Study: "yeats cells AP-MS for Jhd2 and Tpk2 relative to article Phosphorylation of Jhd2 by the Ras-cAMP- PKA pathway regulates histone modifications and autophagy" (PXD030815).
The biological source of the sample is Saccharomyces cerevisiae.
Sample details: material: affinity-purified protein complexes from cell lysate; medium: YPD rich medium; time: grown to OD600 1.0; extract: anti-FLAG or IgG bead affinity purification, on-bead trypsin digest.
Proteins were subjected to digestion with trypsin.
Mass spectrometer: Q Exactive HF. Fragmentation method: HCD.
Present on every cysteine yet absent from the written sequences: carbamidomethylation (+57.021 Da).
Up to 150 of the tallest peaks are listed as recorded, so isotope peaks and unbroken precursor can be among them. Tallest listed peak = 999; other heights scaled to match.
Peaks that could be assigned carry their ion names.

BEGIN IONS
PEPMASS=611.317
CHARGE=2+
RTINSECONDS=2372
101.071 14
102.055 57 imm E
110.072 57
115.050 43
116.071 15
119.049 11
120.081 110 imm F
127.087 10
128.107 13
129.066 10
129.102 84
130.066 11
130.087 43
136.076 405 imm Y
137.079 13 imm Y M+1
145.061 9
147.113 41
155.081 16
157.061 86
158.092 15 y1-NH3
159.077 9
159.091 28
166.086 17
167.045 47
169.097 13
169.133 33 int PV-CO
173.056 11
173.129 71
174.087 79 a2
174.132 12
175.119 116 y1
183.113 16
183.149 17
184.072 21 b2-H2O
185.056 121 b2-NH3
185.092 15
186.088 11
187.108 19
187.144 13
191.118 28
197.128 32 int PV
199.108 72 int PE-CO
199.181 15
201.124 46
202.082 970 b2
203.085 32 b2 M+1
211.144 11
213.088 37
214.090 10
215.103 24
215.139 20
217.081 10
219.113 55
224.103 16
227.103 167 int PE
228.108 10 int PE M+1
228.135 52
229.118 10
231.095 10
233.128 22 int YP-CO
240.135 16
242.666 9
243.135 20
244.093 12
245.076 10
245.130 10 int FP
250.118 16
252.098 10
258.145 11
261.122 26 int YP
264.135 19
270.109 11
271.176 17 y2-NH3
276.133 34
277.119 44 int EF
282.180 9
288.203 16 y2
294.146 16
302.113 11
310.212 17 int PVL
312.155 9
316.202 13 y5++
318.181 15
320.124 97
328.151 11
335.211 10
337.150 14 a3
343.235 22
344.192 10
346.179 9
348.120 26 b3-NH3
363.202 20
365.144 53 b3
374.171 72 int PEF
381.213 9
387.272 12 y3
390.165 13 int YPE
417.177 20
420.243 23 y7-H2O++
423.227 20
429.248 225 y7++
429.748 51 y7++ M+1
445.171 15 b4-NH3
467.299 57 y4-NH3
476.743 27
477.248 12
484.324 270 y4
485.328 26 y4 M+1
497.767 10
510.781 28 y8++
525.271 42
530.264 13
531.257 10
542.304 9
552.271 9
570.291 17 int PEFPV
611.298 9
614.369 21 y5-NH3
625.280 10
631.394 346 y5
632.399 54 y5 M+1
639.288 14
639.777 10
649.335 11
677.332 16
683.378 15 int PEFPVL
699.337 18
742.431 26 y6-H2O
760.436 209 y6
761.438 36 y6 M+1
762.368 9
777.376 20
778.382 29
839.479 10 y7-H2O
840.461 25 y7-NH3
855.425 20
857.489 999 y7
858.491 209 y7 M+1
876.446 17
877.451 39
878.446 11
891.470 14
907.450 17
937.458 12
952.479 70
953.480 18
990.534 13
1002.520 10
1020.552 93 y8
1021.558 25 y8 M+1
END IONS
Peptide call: SNYPEFPVLR (confidence 0.99)
PTMs: none
Calculated mass: 1220.6190 Da
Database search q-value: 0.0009
Organism: Saccharomyces cerevisiae
Cleavage: one end was not made by the enzyme
Order not fixed by the main ion series: S1-N2